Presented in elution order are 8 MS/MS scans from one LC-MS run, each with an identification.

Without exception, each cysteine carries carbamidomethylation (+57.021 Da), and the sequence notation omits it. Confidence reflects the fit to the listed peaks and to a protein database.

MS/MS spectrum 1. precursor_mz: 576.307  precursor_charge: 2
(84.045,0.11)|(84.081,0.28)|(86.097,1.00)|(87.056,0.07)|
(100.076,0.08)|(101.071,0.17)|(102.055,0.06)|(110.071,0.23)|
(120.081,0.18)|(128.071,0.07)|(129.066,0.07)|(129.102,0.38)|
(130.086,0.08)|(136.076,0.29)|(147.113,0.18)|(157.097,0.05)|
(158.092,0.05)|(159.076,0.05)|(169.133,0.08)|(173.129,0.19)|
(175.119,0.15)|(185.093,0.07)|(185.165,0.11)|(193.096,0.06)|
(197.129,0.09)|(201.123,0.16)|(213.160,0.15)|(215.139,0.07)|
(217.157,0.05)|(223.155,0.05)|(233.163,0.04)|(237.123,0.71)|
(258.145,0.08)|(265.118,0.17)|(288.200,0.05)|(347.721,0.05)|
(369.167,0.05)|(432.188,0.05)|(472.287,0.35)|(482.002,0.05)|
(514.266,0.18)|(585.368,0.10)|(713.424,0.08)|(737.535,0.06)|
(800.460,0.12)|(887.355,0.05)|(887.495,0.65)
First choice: TYSSQLPSLR [99%]
Modified residues: none
Formula: C50H82N14O17
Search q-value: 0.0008
Precursor neutral mass: 1150.599 Da
Order taken from the database: T1-Y2, P7-S8
Assigned peaks: y1+ +R 175.119; y2+ +L 288.200; y4+ +PS 472.287; y5+ +L 585.368; y6+ +Q 713.424; y7+ +S 800.460; y8+ +S 887.495; b2+ +TY 265.118; y1-NH3+ 158.092; a2+ 237.123; int. PS-CO 157.097; int. SL-CO 173.129; int. PS 185.093; int. SL 201.123; immonium Q-NH3 84.045; immonium L/I 86.097; immonium Q 101.071; immonium Y 136.076

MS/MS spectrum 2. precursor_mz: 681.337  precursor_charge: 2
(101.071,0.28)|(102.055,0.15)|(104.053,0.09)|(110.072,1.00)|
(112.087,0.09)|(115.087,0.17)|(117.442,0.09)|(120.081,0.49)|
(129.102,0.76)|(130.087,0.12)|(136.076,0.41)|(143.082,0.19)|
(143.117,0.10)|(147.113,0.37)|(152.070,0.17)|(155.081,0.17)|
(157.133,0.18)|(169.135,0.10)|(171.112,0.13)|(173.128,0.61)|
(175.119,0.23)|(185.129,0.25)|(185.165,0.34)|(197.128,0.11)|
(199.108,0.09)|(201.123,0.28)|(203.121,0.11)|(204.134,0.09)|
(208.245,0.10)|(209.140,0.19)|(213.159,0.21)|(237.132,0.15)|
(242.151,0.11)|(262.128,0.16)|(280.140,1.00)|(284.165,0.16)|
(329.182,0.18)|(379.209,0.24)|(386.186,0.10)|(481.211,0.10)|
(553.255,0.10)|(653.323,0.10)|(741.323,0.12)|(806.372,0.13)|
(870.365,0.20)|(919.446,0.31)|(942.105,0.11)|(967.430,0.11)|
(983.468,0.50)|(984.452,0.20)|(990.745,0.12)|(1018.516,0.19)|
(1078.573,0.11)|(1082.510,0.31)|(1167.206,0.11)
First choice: AAHVLESAM[Oxidation]NFR [99%]
Modified residues: oxidation on M9
Formula: C58H92N18O18S
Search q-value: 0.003
Precursor neutral mass: 1360.659 Da
Order taken from the database: S7-F11
Assigned peaks: y1+ +R 175.119; y6+ 741.323; y7+ +E 870.365; y8+ +L 983.468; y9+ +V 1082.510; b2+ +AA 143.082; b3+ +H 280.140; b4+ +V 379.209; b3-H2O+ 262.128; a2+ 115.087; immonium E 102.055; immonium M 104.053; immonium H 110.072; immonium R-NH3 112.087; immonium F 120.081

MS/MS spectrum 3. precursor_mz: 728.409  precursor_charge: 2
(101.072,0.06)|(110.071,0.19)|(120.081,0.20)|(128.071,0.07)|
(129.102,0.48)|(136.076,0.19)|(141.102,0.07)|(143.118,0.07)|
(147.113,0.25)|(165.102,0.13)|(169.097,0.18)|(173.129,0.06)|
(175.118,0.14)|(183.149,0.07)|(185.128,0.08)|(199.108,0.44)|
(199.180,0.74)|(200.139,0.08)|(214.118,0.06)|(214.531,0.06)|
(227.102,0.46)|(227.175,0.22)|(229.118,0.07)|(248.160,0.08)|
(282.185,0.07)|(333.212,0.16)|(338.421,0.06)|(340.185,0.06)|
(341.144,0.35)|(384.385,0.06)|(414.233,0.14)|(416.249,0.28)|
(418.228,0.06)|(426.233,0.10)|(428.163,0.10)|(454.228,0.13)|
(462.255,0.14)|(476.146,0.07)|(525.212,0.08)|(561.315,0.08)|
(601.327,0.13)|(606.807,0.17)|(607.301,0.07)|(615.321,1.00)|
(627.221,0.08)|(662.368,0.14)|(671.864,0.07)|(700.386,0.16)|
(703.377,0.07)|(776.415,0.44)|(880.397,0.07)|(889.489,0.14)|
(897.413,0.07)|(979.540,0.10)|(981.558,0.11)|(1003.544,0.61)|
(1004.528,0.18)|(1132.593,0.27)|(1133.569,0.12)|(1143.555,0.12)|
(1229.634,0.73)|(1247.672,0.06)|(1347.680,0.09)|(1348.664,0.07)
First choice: ILPENLNTVESVK [99%]
Modified residues: none
Formula: C64H110N16O22
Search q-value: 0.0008
Precursor neutral mass: 1454.803 Da
Order taken from the database: T8-V9, S11-V12
Assigned peaks: y1+ +K 147.113; y3+ +SV 333.212; y4+ +E 462.255; y6+ +TV 662.368; y7+ +N 776.415; y8+ +L 889.489; y9+ +N 1003.544; y10+ +E 1132.593; y11+ +P 1229.634; y11++ 615.321; y12++ +L 671.864; b2+ +IL 227.175; y1-H2O+ 129.102; y11-NH3++ 606.807; a2+ 199.180; int. PE-CO 199.108; int. PE 227.102; int. VE 229.118; int. LPE 340.185; int. PEN 341.144; int. LPEN 454.228

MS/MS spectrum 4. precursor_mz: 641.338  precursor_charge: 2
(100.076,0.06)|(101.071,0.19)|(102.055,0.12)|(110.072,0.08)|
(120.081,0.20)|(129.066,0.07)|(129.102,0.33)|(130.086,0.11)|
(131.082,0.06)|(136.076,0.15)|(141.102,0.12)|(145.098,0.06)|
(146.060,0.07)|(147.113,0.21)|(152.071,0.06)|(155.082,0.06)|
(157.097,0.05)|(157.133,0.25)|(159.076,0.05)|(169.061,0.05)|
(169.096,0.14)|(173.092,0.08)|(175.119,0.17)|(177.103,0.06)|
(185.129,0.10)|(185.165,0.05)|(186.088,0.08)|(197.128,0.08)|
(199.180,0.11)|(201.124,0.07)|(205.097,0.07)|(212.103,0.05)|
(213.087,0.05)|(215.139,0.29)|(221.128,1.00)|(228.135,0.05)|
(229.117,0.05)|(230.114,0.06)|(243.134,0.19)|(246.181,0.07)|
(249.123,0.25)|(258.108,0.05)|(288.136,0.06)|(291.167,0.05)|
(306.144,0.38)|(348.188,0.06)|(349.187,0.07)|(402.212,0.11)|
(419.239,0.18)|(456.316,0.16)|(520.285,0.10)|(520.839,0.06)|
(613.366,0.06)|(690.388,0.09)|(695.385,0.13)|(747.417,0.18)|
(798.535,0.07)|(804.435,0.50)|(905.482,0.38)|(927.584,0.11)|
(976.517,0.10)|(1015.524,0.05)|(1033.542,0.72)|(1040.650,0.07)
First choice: TFGATGGGLTPFR [90%]
Modified residues: none
Formula: C58H88N16O17
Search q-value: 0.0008
Precursor neutral mass: 1280.661 Da
Order taken from the database: T1-F2, G8-L9, P11-F12
Assigned peaks: y1+ +R 175.119; y3+ +PF 419.239; y4+ +T 520.285; y6+ +GL 690.388; y7+ +G 747.417; y8+ +G 804.435; y9+ +T 905.482; y10+ +A 976.517; y11+ +G 1033.542; b2+ +TF 249.123; b3+ +G 306.144; y3-NH3+ 402.212; y11-H2O+ 1015.524; b3-H2O+ 288.136; a2+ 221.128; int. GA-CO 101.071; int. GA 129.066; int. TG-CO 131.082; int. AT-CO 145.098; int. AT-H2O 155.082; int. TG 159.076; int. AT 173.092; int. FG-CO 177.103; int. LT-H2O 197.128; int. FG 205.097; int. GAT-H2O 212.103; int. LT 215.139; int. GGL 228.135; int. GAT 230.114; immonium F 120.081

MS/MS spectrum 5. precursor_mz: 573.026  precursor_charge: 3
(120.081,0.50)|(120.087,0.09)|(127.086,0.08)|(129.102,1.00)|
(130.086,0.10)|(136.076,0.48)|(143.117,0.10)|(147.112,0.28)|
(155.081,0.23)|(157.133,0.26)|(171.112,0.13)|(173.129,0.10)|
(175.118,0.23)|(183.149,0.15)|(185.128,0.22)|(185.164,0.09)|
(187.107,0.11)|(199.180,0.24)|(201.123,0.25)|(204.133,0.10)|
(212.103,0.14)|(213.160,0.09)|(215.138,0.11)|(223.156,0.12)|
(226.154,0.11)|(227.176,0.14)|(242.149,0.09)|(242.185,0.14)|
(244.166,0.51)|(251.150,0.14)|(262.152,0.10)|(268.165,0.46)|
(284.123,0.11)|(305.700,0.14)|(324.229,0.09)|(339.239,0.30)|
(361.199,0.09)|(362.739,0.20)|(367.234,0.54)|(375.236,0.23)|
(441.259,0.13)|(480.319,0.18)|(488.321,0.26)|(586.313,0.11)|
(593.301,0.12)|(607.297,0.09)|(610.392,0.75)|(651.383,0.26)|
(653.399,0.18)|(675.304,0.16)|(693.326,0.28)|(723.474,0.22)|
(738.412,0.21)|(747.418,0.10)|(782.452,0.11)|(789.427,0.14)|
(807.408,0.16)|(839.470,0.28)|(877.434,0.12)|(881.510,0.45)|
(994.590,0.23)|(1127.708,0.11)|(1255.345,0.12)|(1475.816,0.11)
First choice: KIKPDAVEILPGLVPK [90%]
Modified residues: none
Formula: C81H141N19O21
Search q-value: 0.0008
Precursor neutral mass: 1716.056 Da
Order taken from the database: K1-I2, K3-A6, V7-E8, P11-V14
Assigned peaks: y1+ +K 147.112; y2+ +P 244.166; y6+ 610.392; y6++ 305.700; y7+ +L 723.474; b2+ +KI 242.185; b6+ 653.399; b8+ +VE 881.510; b8++ 441.259; b9+ +I 994.590; y1-H2O+ 129.102; y1-NH3+ 130.086; y2-H2O+ 226.154; int. LPG 268.165; int. PDA 284.123; int. ILP 324.229; int. IKP 339.239; int. PGLV 367.234

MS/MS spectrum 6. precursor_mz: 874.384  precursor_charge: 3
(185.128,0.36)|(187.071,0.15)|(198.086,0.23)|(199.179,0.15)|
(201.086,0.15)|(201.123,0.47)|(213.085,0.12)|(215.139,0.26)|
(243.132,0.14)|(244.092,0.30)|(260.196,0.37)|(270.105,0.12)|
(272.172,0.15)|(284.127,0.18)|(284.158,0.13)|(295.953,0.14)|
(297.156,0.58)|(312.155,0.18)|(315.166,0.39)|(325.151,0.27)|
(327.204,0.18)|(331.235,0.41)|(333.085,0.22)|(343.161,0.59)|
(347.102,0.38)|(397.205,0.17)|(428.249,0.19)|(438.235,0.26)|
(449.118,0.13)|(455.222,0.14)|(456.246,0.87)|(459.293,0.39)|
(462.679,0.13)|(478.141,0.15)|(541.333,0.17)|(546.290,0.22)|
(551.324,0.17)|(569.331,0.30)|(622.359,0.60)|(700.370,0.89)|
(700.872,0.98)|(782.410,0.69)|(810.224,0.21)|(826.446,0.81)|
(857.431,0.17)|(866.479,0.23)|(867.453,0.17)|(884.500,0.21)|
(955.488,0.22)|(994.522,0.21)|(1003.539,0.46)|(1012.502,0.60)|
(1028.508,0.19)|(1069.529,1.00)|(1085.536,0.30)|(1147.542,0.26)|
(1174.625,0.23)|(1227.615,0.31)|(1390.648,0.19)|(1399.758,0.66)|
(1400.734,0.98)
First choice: EGGVIIM[Oxidation]CADCGDGTGGEGFYQALK [99%]
Modified residues: oxidation on M7
Formula: C109H169N29O40S3
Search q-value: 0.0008
Precursor neutral mass: 2620.130 Da
Order taken from the database: E1-G2, M7-D13, G14-T15, G19-F20, L24-K25
Assigned peaks: y2+ +LK 260.196; y3+ +A 331.235; y4+ +Q 459.293; y5+ +Y 622.359; y7+ +GF 826.446; y8+ +E 955.488; y9+ +G 1012.502; y10+ +G 1069.529; y12+ +GT 1227.615; b2+ +EG 187.071; b3+ +G 244.092; b4+ +V 343.161; b5+ +I 456.246; b6+ +I 569.331; b4-H2O+ 325.151; b5-H2O+ 438.235; b6-H2O+ 551.324; a4+ 315.166; a5+ 428.249; a6+ 541.333; int. GGVI 327.204; int. DCG 333.085; int. CAD 347.102

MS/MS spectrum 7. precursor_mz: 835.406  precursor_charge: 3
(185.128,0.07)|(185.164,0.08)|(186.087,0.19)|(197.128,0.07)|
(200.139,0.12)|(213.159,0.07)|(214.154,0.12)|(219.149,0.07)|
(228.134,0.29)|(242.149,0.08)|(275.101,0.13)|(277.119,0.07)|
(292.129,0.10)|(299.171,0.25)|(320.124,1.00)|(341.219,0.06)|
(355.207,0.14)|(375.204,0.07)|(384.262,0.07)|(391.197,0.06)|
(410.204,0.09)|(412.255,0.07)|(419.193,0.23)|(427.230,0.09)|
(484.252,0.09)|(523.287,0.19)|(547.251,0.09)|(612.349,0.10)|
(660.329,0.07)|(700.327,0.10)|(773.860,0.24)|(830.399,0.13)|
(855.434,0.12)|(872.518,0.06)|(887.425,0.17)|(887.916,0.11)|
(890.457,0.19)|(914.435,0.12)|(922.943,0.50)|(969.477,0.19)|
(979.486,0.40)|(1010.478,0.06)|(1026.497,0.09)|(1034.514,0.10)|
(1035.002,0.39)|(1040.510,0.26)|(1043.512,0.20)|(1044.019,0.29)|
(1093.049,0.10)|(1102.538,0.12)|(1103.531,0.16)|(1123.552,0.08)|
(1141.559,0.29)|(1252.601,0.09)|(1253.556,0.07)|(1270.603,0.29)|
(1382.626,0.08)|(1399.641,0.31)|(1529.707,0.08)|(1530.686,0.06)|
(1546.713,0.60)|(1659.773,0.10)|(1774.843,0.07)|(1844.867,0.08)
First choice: DGFVQIANIFEETANNEKEHAK [99%]
Modified residues: none
Formula: C109H166N30O38
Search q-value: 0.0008
Precursor neutral mass: 2503.196 Da
Order taken from the database: D1-F3, N16-E17, H20-K22
Assigned peaks: y3+ +HAK 355.207; y4+ +E 484.252; y5+ +K 612.349; y7+ +NE 855.434; y8+ +N 969.477; y9+ +A 1040.510; y10+ +T 1141.559; y11+ +E 1270.603; y12+ +E 1399.641; y12++ 700.327; y13+ +F 1546.713; y13++ 773.860; y14++ +I 830.399; y15++ +N 887.425; y16+ +A 1844.867; y16++ 922.943; y17++ +I 979.486; y18++ +Q 1043.512; y19++ +V 1093.049; b3+ +DGF 320.124; b4+ +V 419.193; b5+ +Q 547.251; b6+ +I 660.329; y2-H2O+ 200.139; y10-H2O+ 1123.552; y11-H2O+ 1252.601; y12-NH3+ 1382.626; y16-NH3++ 914.435; y18-H2O++ 1034.514; y18-NH3++ 1035.002; a3+ 292.129; a4+ 391.197; int. IA 185.128; int. AN 186.087; int. QI-CO 214.154; int. VQ 228.134; int. QI 242.149; int. FE 277.119; int. IAN 299.171; int. VQI 341.219; int. FVQ 375.204; int. VQIA 412.255; int. QIAN 427.230; y18++ M+1 1044.019

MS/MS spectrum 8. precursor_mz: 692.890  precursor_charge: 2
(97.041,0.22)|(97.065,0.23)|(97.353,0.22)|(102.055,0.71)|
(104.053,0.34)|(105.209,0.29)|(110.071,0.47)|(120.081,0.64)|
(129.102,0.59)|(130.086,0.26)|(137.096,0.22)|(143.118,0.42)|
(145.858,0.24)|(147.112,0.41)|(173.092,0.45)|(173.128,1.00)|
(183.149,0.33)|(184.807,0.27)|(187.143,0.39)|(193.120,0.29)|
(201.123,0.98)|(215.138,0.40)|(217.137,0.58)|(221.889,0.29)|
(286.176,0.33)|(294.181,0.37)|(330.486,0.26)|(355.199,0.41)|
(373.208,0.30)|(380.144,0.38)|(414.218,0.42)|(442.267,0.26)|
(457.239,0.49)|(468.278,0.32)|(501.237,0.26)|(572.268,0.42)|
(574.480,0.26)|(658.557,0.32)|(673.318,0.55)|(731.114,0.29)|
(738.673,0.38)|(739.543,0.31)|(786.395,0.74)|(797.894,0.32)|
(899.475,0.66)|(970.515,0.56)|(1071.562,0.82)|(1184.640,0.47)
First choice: ISLTALLTDYFK [99%]
Modified residues: none
Formula: C66H105N13O19
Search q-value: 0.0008
Precursor neutral mass: 1383.765 Da
Order taken from the database: I1-S2
Assigned peaks: y1+ +K 147.112; y2+ +F 294.181; y3+ +Y 457.239; y4+ +D 572.268; y5+ +T 673.318; y6+ +L 786.395; y7+ +L 899.475; y8+ +A 970.515; y9+ +T 1071.562; y10+ +L 1184.640; b2+ +IS 201.123; y1-H2O+ 129.102; y1-NH3+ 130.086; b5-H2O+ 468.278; a2+ 173.128; int. TA 173.092; int. LT-CO 187.143; int. LT 215.138; int. LTA 286.176; int. TDY 380.144; immonium F 120.081

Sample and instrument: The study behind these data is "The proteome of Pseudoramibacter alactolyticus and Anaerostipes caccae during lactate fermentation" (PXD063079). The study covers Anaerostipes caccae and Pseudoramibacter alactolyticus. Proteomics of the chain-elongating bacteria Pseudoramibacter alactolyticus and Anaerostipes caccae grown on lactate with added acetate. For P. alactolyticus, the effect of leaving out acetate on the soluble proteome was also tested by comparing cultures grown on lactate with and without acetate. Recorded for this sample: material: cells; time: mid-exponential phase. Proteins were digested with trypsin. For these measurements the instrument was Q Exactive and fragmentation was done by HCD.